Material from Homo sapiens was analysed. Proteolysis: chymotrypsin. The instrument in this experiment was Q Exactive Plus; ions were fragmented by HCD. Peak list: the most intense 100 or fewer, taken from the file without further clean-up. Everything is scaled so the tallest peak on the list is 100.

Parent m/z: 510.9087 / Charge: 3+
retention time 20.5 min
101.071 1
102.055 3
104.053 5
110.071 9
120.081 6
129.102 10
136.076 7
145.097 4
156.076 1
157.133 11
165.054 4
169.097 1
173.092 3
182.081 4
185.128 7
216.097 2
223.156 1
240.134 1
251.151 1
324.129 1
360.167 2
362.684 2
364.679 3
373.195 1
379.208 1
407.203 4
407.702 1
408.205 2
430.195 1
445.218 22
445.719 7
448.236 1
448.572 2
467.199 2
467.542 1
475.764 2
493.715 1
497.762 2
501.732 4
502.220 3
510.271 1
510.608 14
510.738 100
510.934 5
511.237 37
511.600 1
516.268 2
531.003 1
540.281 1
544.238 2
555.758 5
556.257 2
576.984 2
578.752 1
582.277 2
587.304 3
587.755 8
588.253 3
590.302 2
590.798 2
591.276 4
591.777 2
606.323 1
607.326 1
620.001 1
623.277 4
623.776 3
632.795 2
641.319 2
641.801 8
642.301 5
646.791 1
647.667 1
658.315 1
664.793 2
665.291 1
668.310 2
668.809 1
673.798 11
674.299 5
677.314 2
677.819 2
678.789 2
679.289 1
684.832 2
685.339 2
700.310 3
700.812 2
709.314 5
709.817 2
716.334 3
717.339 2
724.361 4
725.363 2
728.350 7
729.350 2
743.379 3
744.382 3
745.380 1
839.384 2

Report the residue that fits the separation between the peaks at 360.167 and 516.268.
Between the peaks lies a gap of 156.101, matching arginine (R), for which the residue mass is 156.101.

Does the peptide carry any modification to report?
Yes. To report: oxidation on M7.

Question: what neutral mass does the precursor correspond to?
It comes to 1529.704 Da, via (m/z − 1.00728) × 3.

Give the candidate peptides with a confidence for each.
LATASTM[Oxidation]DHARHGF, probability 99%

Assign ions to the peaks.
673.80 y12++, 157.13 a2+, 110.07 imm. H, 641.80 y12-CH4SO++, 587.76 y10++, 185.13 b2+, 120.08 imm. F, 104.05 imm. M, 674.30 y12++ iso1, 555.76 y10-CH4SO++, 709.31 y13++, 642.30 y12-CH4SO++ iso1, 623.28 y11++, 724.36 y6+, 591.28 y11-CH4SO++, 700.31 y13-H2O++, 588.25 y10++ iso1, 623.78 y11++ iso1, 587.30 y5+, 677.31 y13-CH4SO++, 709.82 y13++ iso1, 360.17 y3+, 700.81 y13-H2O++ iso1, 556.26 y10-CH4SO++ iso1, 362.68 y6++, 516.27 y4+, 591.78 y11-CH4SO++ iso1, 544.24 y9++, 725.36 y6+ iso1, 677.82 y13-CH4SO++ iso1, 839.38 y7+, 664.79 y12-H2O++, 665.29 y12-H2O++ iso1, 493.72 y8++, 324.13 internal DHA, 578.75 y10-H2O++

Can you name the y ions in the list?
y3, y4, y5, y6, y7, y8, y9, y10, y11, y12 and y13.